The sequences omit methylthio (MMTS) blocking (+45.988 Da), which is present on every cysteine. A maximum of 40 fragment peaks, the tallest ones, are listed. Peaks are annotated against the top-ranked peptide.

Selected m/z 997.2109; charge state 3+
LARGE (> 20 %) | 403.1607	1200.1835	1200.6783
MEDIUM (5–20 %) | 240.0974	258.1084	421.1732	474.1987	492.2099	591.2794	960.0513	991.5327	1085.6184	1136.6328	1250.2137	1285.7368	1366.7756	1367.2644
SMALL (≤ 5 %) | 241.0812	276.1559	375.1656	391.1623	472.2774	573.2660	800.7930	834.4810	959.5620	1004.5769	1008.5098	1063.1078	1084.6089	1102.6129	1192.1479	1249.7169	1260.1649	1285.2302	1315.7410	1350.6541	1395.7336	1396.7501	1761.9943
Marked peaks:
276.16,y(2) +EK
472.28,y(4) +PV
1084.61,y(9)
1761.99,y(16)
1200.18,y(22)^2+
1249.72,y(23)^2+ +V
1285.23,y(24)^2+ +A
1366.78,y(25)^2+ +Y
258.11,b(2) +EQ
421.17,b(3) +Y
492.21,b(4) +A
591.28,b(5) +V
240.10,b(2)-H2O
241.08,b(2)-NH3
403.16,b(3)-H2O
474.20,b(4)-H2O
573.27,b(5)-H2O
991.53,prec-NH3^3+
1085.62,y(9) M+1
1200.68,y(22)^2+ M+1
1285.74,y(24)^2+ M+1
Rank 1: EQYAVPVAVDRPVAVPVDRPVPYPVEK - 0.90
Molecular formula: C138H217N35O39; Bonds covered: 8 of 26; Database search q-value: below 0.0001; Protein match: Skin secretory protein xP2-like (LOC108252384, A0A1S4EBM6); Observed mass: 2988.611 Da

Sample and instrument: The specimen is from Diaphorina citri. The peptides come from proteins digested with trypsin. Instrument | Q Exactive.